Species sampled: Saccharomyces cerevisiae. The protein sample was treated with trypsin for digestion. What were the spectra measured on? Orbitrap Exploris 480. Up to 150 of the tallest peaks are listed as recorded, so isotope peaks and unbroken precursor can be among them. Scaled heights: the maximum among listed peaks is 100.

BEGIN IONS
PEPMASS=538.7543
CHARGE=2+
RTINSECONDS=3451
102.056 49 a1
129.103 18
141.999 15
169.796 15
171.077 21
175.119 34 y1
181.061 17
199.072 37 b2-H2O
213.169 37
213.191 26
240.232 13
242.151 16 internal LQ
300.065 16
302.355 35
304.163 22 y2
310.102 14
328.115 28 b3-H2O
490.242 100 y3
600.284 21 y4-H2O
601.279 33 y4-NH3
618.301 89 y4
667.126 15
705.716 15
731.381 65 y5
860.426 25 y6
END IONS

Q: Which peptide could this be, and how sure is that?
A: ESELQWER (prob. 0.99)

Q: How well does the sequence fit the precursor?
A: With a calculated m/z of 538.7540, the error comes to +0.6 ppm.